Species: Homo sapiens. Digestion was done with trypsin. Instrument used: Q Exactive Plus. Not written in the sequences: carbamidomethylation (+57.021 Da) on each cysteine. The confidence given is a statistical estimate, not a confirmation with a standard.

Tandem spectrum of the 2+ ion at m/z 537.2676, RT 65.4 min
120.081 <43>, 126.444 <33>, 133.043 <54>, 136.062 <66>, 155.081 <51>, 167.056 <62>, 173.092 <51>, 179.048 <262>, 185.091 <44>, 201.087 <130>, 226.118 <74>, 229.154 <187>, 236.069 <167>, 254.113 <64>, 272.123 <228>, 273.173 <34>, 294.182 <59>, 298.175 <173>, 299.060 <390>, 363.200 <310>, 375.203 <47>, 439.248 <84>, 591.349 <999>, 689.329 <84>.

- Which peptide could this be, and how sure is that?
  {"EAALPPVS(+79.97)PL": "99%"}

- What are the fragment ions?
  173.09 → a(2)
201.09 → b(2)
229.15 → y(2)
254.11 → b(3)-H2O
272.12 → b(3)
294.18 → internal PPV
298.18 → y(3)-H3PO4
591.35 → y(6)-H3PO4
689.33 → y(6)

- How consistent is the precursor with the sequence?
  The theoretical value, m/z 537.2676, yields a relative error of +0.1 ppm.

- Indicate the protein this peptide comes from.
  Eukaryotic translation initiation factor 4 gamma 1 (EIF4G1, Q04637), residues 1224 to 1233.

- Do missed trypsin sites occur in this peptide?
  None present.

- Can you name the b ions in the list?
  b2 and b3.